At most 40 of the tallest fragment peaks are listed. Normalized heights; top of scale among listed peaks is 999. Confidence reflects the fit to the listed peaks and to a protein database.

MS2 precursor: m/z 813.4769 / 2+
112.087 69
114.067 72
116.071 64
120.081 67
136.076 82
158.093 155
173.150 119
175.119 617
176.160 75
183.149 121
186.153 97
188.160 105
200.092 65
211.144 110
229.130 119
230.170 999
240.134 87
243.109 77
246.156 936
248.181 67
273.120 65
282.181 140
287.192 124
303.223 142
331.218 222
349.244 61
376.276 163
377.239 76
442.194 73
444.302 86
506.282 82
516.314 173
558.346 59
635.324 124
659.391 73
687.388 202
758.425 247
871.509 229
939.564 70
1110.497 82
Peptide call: (+229.16)-TLGGEALPLALDAR, almost certain, 99%
Modifications: a TMT 6/10/11-plex tag on the N-terminus
Calculated monoisotopic mass: 1624.9351 Da
Mass error: +2.5 ppm
Matched intensity: 70%
Source protein: Tetratricopeptide repeat protein (EMIHUDRAFT_105039, R1DJG5)
Neutral mass: 1624.939 Da
Fragment annotation:
230.17  whole tag
246.16  y2
175.12  y1
758.43  b6
871.51  b7
331.22  b1
687.39  b5
158.09  y1-NH3
303.22  a1
282.18  internal ALP
183.15  internal LP-CO
229.13  y2-NH3
211.14  internal LP
444.30  b2
659.39  a5
939.56  y9
112.09  R-NH3 immonium
558.35  b4

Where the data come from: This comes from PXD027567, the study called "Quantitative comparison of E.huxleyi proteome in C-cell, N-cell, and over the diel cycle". The sample is from Emiliania huxleyi. Cells sonicated in SDS buffer, FASP/on-filter tryptic digest, TMT labelling, C18 desalting; nanoLC (EASY-nLC 1000, C18, 4 h gradient) on Q Exactive HF. Protein cleavage by trypsin. MS2 spectra: HCD, acquired on Q Exactive HF.